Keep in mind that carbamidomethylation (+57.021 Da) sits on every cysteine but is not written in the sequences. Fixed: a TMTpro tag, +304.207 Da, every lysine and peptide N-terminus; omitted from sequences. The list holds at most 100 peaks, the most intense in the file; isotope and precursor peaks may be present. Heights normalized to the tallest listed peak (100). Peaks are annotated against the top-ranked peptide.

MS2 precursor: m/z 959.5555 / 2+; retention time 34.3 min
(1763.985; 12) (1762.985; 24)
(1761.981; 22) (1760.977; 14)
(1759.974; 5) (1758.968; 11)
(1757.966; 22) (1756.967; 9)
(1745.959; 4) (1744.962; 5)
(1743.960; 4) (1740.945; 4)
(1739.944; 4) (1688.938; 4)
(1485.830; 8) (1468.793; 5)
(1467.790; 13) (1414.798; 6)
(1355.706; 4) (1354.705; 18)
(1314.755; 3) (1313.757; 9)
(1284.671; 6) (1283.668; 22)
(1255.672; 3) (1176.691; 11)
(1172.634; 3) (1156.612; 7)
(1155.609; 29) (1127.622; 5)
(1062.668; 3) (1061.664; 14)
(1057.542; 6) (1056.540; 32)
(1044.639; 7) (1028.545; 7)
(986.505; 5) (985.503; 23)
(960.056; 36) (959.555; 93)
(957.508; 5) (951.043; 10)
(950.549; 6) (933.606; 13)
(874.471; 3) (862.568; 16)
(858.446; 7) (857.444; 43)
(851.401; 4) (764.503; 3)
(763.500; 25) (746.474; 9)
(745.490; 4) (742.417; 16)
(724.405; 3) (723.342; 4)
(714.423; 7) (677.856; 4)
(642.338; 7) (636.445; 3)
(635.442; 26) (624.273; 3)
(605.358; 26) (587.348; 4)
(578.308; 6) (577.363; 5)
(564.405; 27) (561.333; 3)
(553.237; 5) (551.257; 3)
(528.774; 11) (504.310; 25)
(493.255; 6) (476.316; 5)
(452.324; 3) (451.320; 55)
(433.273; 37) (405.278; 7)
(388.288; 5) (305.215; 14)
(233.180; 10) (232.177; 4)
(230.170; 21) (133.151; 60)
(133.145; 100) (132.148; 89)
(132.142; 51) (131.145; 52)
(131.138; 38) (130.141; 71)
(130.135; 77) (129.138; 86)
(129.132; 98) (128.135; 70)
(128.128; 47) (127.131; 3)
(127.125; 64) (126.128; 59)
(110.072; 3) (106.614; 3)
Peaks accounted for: y1 451.320; y2 564.405; y3 635.442; y4 763.500; y5 862.568; y6 933.606; y7 1061.664; y8 1176.691; y9 1313.757; y10 1414.798; y11 1485.830; b1 433.273; b2 504.310; b3 605.358; b4 742.417; b5 857.444; b6 985.503; b6²⁺ 493.255; b7 1056.540; b7²⁺ 528.774; b8 1155.609; b8²⁺ 578.308; b9 1283.668; b9²⁺ 642.338; b10 1354.705; b10²⁺ 677.856; b11 1467.790; y4-H2O 745.490; y4-NH3 746.474; y7-NH3 1044.639; b3-H2O 587.348; b4-H2O 724.405; a1 405.278; a2 476.316; a3 577.363; a4 714.423; a6 957.508; a7 1028.545; a9 1255.672; p-H2O²⁺ 950.549; p-NH3²⁺ 951.043; p²⁺ 959.555; immonium H 110.072; whole tag 305.215; tag reporter 126.128; tag reporter 127.125; tag reporter 127.131; tag reporter 128.128; tag reporter 128.135; tag reporter 129.132; tag reporter 129.138; tag reporter 130.135; tag reporter 130.141; tag reporter 131.138; tag reporter 131.145; tag reporter 132.142; tag reporter 132.148; tag reporter 133.145; tag reporter 133.151; y1 13C 452.324; y3 13C 636.445; y4 13C 764.503; b5 13C 858.446; p²⁺ 13C 960.056; b6 13C 986.505; b7 13C 1057.542; y7 13C 1062.668; b8 13C 1156.612; b9 13C 1284.671; y9 13C 1314.755; b10 13C 1355.706; b11 13C 1468.793
Shortlist:
1. QATHDQAVQALK 99%
Mods: only the fixed ones | Formula: C71[13C]14H142N20[15N]4O25 | Calculated mass: 1917.0929 Da | Residues whose order the peaks leave open: none

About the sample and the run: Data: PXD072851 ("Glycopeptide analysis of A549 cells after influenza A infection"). Recorded for this sample: organism: Homo sapiens; influenza A virus; strain: A549; material: cells; fraction: F13. Proteins were subjected to digestion with trypsin. Fragmentation mode: HCD.